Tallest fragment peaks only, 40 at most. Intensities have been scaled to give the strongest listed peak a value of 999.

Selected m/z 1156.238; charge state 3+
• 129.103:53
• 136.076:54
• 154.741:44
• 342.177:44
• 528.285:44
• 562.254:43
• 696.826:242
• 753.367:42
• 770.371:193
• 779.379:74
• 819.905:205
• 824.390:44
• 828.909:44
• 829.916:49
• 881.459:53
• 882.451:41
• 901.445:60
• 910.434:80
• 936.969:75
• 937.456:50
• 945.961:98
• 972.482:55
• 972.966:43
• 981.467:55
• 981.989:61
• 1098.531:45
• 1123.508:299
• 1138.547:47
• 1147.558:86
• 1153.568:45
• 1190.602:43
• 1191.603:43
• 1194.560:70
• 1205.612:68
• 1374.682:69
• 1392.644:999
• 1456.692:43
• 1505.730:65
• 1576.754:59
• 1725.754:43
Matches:
  SYITGYQATKDDLTVYAALPTAPSDEYGNVSR (0.90)
Elemental formula: C153H232N38O54 | Monoisotopic mass: 3465.6576 Da | Matched intensity: 77% | Bond coverage: 10 of 31 | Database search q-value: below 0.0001 | Precursor neutral mass: 3465.692 Da
Assigned peaks:
  824.39 y7
  1123.51 y10
  562.25 y10 2+
  1194.56 y11
  1392.64 y13
  696.83 y13 2+
  1505.73 y14
  753.37 y14 2+
  1576.75 y15
  1456.69 b13
  779.38 b14 2+
  828.91 b15 2+
  910.43 b16 2+
  945.96 b17 2+
  981.47 b18 2+
  770.37 b14-H2O 2+
  819.91 b15-H2O 2+
  901.45 b16-H2O 2+
  936.97 b17-H2O 2+
  937.46 b17-NH3 2+
  972.48 b18-H2O 2+
  972.97 b18-NH3 2+
  136.08 Y immonium

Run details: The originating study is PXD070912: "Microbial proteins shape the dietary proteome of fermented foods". Sample details: material: tempeh; extract: SDS lysate, S-Trap tryptic peptides. Digestion protease: trypsin. Setup: Orbitrap Exploris 480, HCD.